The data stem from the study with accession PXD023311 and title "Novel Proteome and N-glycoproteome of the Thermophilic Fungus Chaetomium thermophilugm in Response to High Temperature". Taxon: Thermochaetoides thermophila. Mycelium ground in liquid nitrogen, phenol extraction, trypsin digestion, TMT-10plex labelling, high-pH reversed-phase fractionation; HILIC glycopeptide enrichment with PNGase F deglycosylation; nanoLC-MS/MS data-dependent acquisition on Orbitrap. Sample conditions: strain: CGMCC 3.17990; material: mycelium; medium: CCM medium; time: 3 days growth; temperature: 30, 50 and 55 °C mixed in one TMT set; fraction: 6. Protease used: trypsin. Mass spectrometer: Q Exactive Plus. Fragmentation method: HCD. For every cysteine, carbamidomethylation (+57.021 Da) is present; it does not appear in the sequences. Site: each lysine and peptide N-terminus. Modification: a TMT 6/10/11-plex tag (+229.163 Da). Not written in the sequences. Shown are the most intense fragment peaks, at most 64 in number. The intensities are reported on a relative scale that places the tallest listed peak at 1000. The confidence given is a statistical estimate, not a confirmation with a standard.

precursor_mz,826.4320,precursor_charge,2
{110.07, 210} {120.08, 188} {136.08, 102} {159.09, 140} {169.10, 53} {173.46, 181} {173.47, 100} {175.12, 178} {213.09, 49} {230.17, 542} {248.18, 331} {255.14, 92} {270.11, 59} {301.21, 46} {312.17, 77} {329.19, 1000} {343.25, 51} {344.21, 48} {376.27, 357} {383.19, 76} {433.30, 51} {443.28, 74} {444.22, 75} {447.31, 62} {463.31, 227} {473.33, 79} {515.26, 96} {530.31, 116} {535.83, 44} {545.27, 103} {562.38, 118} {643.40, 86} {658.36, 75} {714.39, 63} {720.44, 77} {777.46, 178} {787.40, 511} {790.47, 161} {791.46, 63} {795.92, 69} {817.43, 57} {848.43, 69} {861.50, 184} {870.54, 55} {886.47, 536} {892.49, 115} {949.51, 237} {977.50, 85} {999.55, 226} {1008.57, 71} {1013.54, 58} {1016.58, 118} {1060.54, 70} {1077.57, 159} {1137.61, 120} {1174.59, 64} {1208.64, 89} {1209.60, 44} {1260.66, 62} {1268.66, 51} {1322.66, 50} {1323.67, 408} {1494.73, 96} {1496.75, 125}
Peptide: GGVSLFAFEAN(deam)GPR, probability 99%
PTMs: deamidation on N11
Molecular formula: C72[13C]4H115N18[15N]O22
Error: -4.5 ppm
Cleavages seen: 11 of 13
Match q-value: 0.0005
Observed mass: 1650.849 Da
Order not fixed by the main ion series: G1-G2, G12-P13
Annotated peaks:
{110.07, 210}(?) {120.08, 188}(imm(F)) {136.08, 102}(?) {159.09, 140}(?) {169.10, 53}(?) {173.46, 181}(?) {173.47, 100}(?) {175.12, 178}(y1) {213.09, 49}(?) {230.17, 542}(tag ion) {248.18, 331}(?) {255.14, 92}(y2-NH3) {270.11, 59}(int(N(deam)GP)) {301.21, 46}(?) {312.17, 77}(y3-NH3) {329.19, 1000}(y3) {343.25, 51}(?) {344.21, 48}(b2) {376.27, 357}(?) {383.19, 76}(?) {433.30, 51}(?) {443.28, 74}(b3) {444.22, 75}(y4) {447.31, 62}(?) {463.31, 227}(?) {473.33, 79}(?) {515.26, 96}(y5) {530.31, 116}(b4) {535.83, 44}(?) {545.27, 103}(?) {562.38, 118}(?) {643.40, 86}(b5) {658.36, 75}(?) {714.39, 63}(?) {720.44, 77}(?) {777.46, 178}(?) {787.40, 511}(?) {790.47, 161}(b6) {791.46, 63}(?) {795.92, 69}(?) {817.43, 57}(prec-H2O²⁺) {848.43, 69}(?) {861.50, 184}(b7) {870.54, 55}(?) {886.47, 536}(?) {892.49, 115}(?) {949.51, 237}(?) {977.50, 85}(?) {999.55, 226}(?) {1008.57, 71}(b8) {1013.54, 58}(?) {1016.58, 118}(?) {1060.54, 70}(?) {1077.57, 159}(?) {1137.61, 120}(b9) {1174.59, 64}(?) {1208.64, 89}(b10) {1209.60, 44}(y11) {1260.66, 62}(?) {1268.66, 51}(?) {1322.66, 50}(?) {1323.67, 408}(b11) {1494.73, 96}(?) {1496.75, 125}(?)